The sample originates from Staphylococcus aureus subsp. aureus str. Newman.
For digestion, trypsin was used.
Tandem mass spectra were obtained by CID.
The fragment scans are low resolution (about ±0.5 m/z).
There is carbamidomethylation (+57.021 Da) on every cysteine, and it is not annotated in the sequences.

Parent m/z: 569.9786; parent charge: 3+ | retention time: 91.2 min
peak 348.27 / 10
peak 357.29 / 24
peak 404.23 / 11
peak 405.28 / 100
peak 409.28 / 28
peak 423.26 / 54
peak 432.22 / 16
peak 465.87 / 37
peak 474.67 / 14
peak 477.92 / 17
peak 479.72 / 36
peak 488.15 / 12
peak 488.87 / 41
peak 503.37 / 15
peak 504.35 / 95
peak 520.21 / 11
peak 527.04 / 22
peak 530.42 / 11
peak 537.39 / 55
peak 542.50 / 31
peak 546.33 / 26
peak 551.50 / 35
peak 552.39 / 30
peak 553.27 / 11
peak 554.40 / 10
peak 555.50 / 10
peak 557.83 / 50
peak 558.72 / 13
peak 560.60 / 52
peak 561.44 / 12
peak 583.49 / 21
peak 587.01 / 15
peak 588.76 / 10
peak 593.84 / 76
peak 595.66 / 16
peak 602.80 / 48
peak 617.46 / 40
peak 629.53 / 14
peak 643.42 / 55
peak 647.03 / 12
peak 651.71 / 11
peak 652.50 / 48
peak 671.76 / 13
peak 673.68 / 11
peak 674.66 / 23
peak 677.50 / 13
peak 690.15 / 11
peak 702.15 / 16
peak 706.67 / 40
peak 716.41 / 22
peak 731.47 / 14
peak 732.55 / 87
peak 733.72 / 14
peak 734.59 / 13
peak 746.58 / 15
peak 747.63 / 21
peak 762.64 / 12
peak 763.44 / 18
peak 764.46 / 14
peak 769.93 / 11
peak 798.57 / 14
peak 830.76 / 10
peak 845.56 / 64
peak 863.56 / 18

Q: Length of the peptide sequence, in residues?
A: The peptide has 14 residues.

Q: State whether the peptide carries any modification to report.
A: Yes, it carries a heavy SILAC label on K4 and a heavy SILAC label on R14.

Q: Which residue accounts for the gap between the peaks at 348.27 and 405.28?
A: The gap amounts to 57.01; the matching residue is glycine (G) at residue mass 57.02.

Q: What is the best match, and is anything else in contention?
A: EFHK(+8.01)DVVIDLVGYR(+10.01) - 99%

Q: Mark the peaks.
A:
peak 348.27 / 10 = y2
peak 357.29 / 24 = n/a
peak 404.23 / 11 = n/a
peak 405.28 / 100 = y3
peak 409.28 / 28 = n/a
peak 423.26 / 54 = y7 2+ or b7-H2O 2+
peak 432.22 / 16 = n/a
peak 465.87 / 37 = n/a
peak 474.67 / 14 = n/a
peak 477.92 / 17 = n/a
peak 479.72 / 36 = n/a
peak 488.15 / 12 = n/a
peak 488.87 / 41 = b8 2+
peak 503.37 / 15 = n/a
peak 504.35 / 95 = y4
peak 520.21 / 11 = n/a
peak 527.04 / 22 = n/a
peak 530.42 / 11 = n/a
peak 537.39 / 55 = n/a
peak 542.50 / 31 = n/a
peak 546.33 / 26 = b9 2+
peak 551.50 / 35 = n/a
peak 552.39 / 30 = n/a
peak 553.27 / 11 = n/a
peak 554.40 / 10 = n/a
peak 555.50 / 10 = n/a
peak 557.83 / 50 = n/a
peak 558.72 / 13 = n/a
peak 560.60 / 52 = n/a
peak 561.44 / 12 = n/a
peak 583.49 / 21 = n/a
peak 587.01 / 15 = n/a
peak 588.76 / 10 = n/a
peak 593.84 / 76 = n/a
peak 595.66 / 16 = n/a
peak 602.80 / 48 = b10 2+
peak 617.46 / 40 = y5
peak 629.53 / 14 = n/a
peak 643.42 / 55 = n/a
peak 647.03 / 12 = n/a
peak 651.71 / 11 = n/a
peak 652.50 / 48 = b11 2+
peak 671.76 / 13 = n/a
peak 673.68 / 11 = n/a
peak 674.66 / 23 = n/a
peak 677.50 / 13 = n/a
peak 690.15 / 11 = n/a
peak 702.15 / 16 = n/a
peak 706.67 / 40 = n/a
peak 716.41 / 22 = y12 2+
peak 731.47 / 14 = n/a
peak 732.55 / 87 = y6
peak 733.72 / 14 = y6 13C
peak 734.59 / 13 = n/a
peak 746.58 / 15 = n/a
peak 747.63 / 21 = n/a
peak 762.64 / 12 = b13 2+
peak 763.44 / 18 = n/a
peak 764.46 / 14 = n/a
peak 769.93 / 11 = n/a
peak 798.57 / 14 = n/a
peak 830.76 / 10 = n/a
peak 845.56 / 64 = y7
peak 863.56 / 18 = b7